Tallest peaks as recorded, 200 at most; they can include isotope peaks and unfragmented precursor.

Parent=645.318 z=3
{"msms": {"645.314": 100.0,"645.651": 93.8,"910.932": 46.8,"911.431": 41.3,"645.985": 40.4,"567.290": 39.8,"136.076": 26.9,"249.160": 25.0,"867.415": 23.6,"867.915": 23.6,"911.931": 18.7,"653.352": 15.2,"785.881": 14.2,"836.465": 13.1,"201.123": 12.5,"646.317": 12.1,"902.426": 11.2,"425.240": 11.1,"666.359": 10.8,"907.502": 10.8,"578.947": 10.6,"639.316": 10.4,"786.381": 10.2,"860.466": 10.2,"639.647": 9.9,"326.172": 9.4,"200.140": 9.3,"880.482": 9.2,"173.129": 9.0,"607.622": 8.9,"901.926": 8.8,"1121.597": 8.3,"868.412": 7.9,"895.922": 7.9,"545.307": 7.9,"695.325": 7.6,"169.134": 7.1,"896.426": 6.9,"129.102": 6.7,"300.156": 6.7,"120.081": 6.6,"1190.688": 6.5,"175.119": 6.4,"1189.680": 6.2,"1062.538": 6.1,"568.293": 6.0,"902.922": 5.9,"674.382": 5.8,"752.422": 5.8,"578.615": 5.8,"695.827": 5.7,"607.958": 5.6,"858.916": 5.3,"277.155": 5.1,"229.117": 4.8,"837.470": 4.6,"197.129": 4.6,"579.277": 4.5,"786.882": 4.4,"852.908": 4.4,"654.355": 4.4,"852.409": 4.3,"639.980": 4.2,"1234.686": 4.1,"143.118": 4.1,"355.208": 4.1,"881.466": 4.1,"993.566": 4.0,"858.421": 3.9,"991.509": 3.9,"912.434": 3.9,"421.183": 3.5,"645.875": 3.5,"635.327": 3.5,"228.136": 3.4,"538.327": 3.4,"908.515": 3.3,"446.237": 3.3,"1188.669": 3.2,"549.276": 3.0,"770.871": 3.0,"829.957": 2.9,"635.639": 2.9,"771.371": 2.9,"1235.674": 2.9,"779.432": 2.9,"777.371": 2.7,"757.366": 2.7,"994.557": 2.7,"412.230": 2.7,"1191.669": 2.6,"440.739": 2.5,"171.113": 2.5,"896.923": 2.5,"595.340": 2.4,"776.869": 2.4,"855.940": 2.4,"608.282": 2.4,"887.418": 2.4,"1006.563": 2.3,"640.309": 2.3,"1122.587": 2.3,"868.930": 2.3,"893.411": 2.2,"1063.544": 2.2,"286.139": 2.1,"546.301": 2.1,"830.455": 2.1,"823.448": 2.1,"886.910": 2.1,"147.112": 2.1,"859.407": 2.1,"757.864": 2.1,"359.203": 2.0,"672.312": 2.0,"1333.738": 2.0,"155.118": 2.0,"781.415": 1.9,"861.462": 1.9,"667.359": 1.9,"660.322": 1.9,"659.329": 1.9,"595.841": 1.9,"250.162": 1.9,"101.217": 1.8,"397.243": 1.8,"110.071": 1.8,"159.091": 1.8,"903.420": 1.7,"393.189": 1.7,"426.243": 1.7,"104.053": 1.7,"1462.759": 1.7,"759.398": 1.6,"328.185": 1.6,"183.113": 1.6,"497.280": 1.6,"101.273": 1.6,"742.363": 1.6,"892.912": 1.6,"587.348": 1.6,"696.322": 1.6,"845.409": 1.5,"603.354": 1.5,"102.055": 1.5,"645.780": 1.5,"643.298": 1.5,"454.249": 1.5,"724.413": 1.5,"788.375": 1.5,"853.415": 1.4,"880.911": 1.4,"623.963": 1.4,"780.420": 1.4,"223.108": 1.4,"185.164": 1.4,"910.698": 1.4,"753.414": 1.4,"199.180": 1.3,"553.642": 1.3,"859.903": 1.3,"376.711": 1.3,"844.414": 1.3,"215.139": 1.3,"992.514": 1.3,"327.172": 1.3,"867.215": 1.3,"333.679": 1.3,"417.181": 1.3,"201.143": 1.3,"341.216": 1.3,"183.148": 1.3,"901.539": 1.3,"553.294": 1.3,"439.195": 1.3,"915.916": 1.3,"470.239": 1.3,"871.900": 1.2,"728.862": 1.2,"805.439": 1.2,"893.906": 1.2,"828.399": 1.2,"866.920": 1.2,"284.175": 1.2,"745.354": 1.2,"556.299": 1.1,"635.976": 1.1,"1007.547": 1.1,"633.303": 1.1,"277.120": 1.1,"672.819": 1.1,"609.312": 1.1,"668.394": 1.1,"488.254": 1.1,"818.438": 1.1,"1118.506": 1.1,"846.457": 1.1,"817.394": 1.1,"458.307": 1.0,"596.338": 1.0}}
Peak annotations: -
Likeliest peptide: unknown
Neutral mass: 1932.932 Da

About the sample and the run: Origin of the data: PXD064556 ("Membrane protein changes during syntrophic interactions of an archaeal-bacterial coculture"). Organisms in this study: Nitratidesulfovibrio vulgaris str. Hildenborough and Methanococcus maripaludis S2. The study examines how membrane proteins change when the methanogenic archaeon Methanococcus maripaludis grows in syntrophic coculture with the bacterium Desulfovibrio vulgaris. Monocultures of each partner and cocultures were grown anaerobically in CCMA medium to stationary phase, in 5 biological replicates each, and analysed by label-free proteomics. Experimental condition: treatment: monoculture; material: whole cells; medium: CCMA medium, anaerobic, 37 °C; time: stationary phase. Protease: trypsin. For these measurements the instrument was Orbitrap Exploris 480 and fragmentation was done by HCD.